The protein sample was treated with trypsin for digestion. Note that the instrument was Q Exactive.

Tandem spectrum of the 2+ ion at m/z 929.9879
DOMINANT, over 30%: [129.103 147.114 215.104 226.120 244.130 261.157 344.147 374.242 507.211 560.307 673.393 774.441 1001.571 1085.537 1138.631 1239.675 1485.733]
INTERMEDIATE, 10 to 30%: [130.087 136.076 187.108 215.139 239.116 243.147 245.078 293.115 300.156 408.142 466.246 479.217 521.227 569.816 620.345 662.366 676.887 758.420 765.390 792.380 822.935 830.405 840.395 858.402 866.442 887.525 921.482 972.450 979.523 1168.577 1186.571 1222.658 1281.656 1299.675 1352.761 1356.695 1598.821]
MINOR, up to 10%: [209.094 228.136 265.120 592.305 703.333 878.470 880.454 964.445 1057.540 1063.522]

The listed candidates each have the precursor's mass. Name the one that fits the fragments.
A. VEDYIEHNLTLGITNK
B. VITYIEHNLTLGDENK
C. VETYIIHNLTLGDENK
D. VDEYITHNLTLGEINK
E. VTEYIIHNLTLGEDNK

Best fit: D

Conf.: 99%
Peak labels: 261.16 = y2, 344.15 = b3, 1239.68 = y11, 129.10 = y1-H2O, 1138.63 = y10, 1001.57 = y9, 215.10 = b2, 560.31 = y5, 1485.73 = b13, 507.21 = b4, 374.24 = y3, 244.13 = y2-NH3, 147.11 = y1, 1085.54 = b9, 673.39 = y6, 774.44 = y7, 972.45 = b8, 408.14 = DEY internal, 479.22 = a4, 887.53 = y8, 1186.57 = b10, 1352.76 = y12, 1168.58 = b10-H2O, 822.94 = y14++, 130.09 = y1-NH3, 620.35 = y11++, 293.12 = EY internal, 921.48 = p-NH3++, 758.42 = y13++, 245.08 = DE internal, 1598.82 = b14, 858.40 = b7, 136.08 = Imm-Y, 1281.66 = b11-H2O, 569.82 = y10++, 239.12 = TH internal, 1299.68 = b11, 840.40 = b7-H2O, 300.16 = LGE internal, 1356.70 = b12, 215.14 = IT internal, 1222.66 = y11-NH3, 676.89 = y12++, 243.15 = y2-H2O, 521.23 = DEYI internal, 466.25 = ITHN internal, 830.41 = a7, 187.11 = a2, 880.45 = y15++, 265.12 = EY-CO internal, 1057.54 = a9, 228.14 = NL internal, 703.33 = b6-H2O